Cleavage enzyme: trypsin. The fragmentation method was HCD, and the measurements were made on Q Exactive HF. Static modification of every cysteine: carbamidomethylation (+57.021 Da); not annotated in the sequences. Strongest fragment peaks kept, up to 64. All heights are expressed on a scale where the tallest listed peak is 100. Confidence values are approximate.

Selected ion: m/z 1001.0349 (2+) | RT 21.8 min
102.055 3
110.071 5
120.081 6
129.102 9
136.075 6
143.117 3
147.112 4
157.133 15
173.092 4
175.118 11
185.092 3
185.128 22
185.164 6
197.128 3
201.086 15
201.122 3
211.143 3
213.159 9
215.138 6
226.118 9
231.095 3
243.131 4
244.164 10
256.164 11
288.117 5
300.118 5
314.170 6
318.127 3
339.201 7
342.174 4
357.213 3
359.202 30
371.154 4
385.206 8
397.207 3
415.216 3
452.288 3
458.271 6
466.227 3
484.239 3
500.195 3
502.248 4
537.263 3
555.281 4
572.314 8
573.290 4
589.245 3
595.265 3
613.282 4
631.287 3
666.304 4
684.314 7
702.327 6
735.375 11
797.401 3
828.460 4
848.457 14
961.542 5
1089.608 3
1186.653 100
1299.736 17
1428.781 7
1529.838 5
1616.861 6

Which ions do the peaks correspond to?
{"175.118": "y1 +R", "359.202": "y3 +PS", "458.271": "y4 +V", "572.314": "y5 +N", "735.375": "y6 +Y", "848.457": "y7 +L", "961.542": "y8 +I", "1089.608": "y9 +Q", "1186.653": "y10 +P", "1299.736": "y11 +L", "1428.781": "y12 +E", "1529.838": "y13 +T", "1616.861": "y14 +S", "185.128": "b2 +AI", "256.164": "b3 +A", "385.206": "b4 +E", "573.290": "b6 +ST", "702.327": "b7 +E", "342.174": "y3-NH3", "555.281": "b6-H2O", "684.314": "b7-H2O", "797.401": "b8-H2O", "157.133": "a2", "357.213": "a4", "173.092": "internal AE-CO", "185.092": "internal PS", "197.128": "internal VP", "201.086": "internal AE", "211.143": "internal LP", "215.138": "internal EL-CO", "226.118": "internal PQ", "231.095": "internal TE", "243.131": "internal EL", "288.117": "internal AES", "300.118": "internal EST-H2O", "314.170": "internal IAE", "318.127": "internal EST", "339.201": "internal LPQ", "452.288": "internal LPQI", "102.055": "Imm-E", "136.075": "Imm-Y"}

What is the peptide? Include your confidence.
1. AIAESTELPQILYNVPSR - 0.99